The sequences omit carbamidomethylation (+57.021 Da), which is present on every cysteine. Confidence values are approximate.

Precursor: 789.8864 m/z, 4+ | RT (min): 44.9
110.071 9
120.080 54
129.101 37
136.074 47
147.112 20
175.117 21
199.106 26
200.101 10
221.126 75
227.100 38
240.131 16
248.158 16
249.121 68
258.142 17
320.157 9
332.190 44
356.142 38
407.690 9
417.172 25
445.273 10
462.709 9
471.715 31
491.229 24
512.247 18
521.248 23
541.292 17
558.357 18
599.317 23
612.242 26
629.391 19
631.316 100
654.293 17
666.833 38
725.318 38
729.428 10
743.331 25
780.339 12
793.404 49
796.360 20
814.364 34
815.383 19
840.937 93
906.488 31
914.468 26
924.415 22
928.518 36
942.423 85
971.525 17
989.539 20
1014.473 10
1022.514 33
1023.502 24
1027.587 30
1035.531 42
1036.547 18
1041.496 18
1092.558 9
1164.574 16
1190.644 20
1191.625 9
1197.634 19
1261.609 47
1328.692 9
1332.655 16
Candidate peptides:
1) ETFHDIAQVASEFPGAQHYVGGNAALIGQK picked at isotope +1: 90%
Formula: C141H211N39O44
Explained intensity: 60%
Bond coverage: 16 of 29
Organism: Homo sapiens
Measured neutral mass: 3155.516 Da (M+1 peak)
Identified fragments: 840.94 is y17(2+), 942.42 is b8, 221.13 is internal-TF-CO, 249.12 is internal-TF, 120.08 is imm. F, 136.07 is imm. Y, 332.19 is y3, 725.32 is b6-H2O, 129.10 is y1-H2O, 928.52 is y10, 814.36 is b7, 1022.51 is y20(2+), 471.72 is b8(2+), 1027.59 is y11, 612.24 is b5-H2O, 914.47 is y18(2+), 743.33 is b6, 491.23 is internal-PGAQH, 521.25 is b9(2+), 924.42 is b8-H2O, 1190.64 is y12, 147.11 is y1, 796.36 is b7-H2O, 815.38 is b15(2+), 629.39 is y6, 558.36 is y5, 512.25 is b9-H2O(2+), 1041.50 is b9, 258.14 is y2-NH3, 654.29 is internal-PGAQHY, 445.27 is y4, 200.10 is internal-AQ, 110.07 is imm. H, 320.16 is internal-YVG, 407.69 is b7(2+), 462.71 is b8-H2O(2+)

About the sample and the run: The sample was obtained from Homo sapiens. Peptides were generated by digestion with trypsin. How were the ions fragmented? By HCD.